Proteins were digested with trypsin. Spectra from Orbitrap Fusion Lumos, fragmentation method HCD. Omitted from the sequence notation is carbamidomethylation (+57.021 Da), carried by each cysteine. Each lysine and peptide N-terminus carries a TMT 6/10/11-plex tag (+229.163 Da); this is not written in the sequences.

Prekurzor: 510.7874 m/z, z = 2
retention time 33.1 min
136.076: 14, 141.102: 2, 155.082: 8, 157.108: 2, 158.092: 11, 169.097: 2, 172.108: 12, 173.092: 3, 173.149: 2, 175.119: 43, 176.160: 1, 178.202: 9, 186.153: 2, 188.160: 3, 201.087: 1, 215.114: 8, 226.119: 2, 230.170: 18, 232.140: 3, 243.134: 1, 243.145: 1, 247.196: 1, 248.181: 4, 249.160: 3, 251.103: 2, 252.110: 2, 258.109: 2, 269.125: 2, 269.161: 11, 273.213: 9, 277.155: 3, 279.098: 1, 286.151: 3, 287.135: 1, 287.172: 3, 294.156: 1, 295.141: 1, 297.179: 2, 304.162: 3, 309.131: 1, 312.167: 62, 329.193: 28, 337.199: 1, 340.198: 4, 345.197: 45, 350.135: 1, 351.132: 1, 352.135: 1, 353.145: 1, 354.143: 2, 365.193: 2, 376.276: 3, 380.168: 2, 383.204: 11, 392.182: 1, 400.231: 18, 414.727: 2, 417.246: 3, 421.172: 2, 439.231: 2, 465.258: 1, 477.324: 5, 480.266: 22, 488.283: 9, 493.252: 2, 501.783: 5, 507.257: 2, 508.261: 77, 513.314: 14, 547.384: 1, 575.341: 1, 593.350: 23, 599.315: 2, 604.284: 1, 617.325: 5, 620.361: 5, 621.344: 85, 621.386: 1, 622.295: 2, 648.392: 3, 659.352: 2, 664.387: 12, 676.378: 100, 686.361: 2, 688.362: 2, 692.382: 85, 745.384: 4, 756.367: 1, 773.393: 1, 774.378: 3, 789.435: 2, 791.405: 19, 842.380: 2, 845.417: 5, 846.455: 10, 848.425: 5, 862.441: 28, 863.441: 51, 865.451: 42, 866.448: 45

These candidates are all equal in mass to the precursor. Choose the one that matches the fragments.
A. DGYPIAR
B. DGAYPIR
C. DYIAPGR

DYIAPGR (C). In terms of matched b and y ions, the counts are 4 for A, 4 for B and 12 for C.

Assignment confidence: 99%
Annotated peaks: y1 = 175.12 | y2 = 232.14 | y3 = 329.19 | y4 = 400.23 | y5 = 513.31 | y6 = 676.38 | b1 = 345.20 | b2 = 508.26 | b3 = 621.34 | b4 = 692.38 | b5 = 789.44 | b6 = 846.46 | y1-H2O = 157.11 | y1-NH3 = 158.09 | y2-NH3 = 215.11 | y3-NH3 = 312.17 | y4-NH3 = 383.20 | y6-NH3 = 659.35 | a2 = 480.27 | a3 = 593.35 | a4 = 664.39 | parent-H2O 2+ = 501.78 | AP-CO internal = 141.10 | PG internal = 155.08 | AP internal = 169.10 | APG internal = 226.12 | YI-CO internal = 249.16 | YI internal = 277.16 | imm. Y = 136.08 | whole tag = 230.17